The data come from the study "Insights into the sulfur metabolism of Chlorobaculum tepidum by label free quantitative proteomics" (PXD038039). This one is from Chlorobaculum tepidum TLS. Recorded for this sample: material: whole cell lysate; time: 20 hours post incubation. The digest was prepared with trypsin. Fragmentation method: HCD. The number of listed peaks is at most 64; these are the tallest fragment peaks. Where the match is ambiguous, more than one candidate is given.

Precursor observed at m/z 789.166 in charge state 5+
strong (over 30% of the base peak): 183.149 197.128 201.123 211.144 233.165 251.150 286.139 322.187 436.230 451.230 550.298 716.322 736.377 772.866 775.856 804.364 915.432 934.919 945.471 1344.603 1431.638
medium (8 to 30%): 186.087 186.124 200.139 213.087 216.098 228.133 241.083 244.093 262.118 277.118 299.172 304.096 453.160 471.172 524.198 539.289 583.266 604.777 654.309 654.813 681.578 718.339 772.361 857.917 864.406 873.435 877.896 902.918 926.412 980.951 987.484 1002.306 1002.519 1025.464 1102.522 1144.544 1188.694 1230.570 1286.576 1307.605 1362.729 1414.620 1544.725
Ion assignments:
  322.187 y2
  736.377 y5
  804.364 b14++
  934.919 b16++
  772.866 y12++
  716.322 y11++
  451.230 y3
  550.298 y4
  1431.638 y11
  201.123 internal LS
  436.230 b4
  286.139 internal DGL
  915.432 y15++
  775.856 b13++
  251.150 internal LH
  1344.603 y10
  980.951 y16++
  200.139 internal VQ-CO
  228.133 internal VQ
  304.096 internal MDG
  583.266 b5
  857.917 y14++
  718.339 b12++
  244.093 internal QD
  262.118 internal FN
  186.087 b2
  873.435 y6
  877.896 b15++
  604.777 b10++
  277.118 internal EF
  1230.570 y9
  216.098 internal QD-CO
  654.813 b11++ isotope
  987.484 y7
  299.172 b3
  1544.725 y12
  926.412 b16-NH3++
  1144.544 b10-CH4SO
  654.309 b11++
  213.087 internal PD
  1414.620 y11-NH3
  1307.605 b11
Plausible peptides:
  NALHM[Oxidation]PDRQEVQDGFNIMDGLLSNENNHWVEFR	0.99
Formula: C169H253N51O55S2
Explained intensity: 73%
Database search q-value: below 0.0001
Taxon: Chlorobaculum tepidum
Order taken from the database: N1-A2, P6-E10, G20-L21, E25-N26, F32-R33